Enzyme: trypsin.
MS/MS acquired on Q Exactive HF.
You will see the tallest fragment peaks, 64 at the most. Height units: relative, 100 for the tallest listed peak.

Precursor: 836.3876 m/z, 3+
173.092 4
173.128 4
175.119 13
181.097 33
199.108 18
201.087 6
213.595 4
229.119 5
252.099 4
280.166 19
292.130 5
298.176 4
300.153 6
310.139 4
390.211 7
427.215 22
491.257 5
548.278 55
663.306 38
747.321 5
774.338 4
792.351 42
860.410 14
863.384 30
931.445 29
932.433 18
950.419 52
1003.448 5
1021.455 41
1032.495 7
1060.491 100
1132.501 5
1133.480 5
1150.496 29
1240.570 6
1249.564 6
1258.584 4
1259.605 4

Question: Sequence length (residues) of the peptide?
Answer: 24 residues long.

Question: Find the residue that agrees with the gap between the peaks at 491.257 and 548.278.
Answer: A difference of 57.021 is observed; it matches glycine (G), residue mass 57.021.

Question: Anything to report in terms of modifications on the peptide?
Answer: Yes, record deamidation on N19.

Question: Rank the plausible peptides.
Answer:
#1 STGERDTIAEPTVEASAEN(+0.98)GTTNR | very high, 99%

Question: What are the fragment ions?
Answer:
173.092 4 int AE-CO
173.128 4 unknown
175.119 13 y1
181.097 33 int PT-H2O
199.108 18 int PT
201.087 6 int AE
213.595 4 unknown
229.119 5 int VE
252.099 4 unknown
280.166 19 int PTV-H2O
292.130 5 unknown
298.176 4 int PTV
300.153 6 int VEA
310.139 4 unknown
390.211 7 y3
427.215 22 int EPTV
491.257 5 y4
548.278 55 y5
663.306 38 y6
747.321 5 b7
774.338 4 y7-H2O
792.351 42 y7
860.410 14 b8
863.384 30 y8
931.445 29 b9
932.433 18 unknown
950.419 52 y9
1003.448 5 y10-H2O
1021.455 41 y10
1032.495 7 a10
1060.491 100 b10
1132.501 5 unknown
1133.480 5 y11-NH3
1150.496 29 y11
1240.570 6 b12-H2O
1249.564 6 y12
1258.584 4 b12
1259.605 4 unknown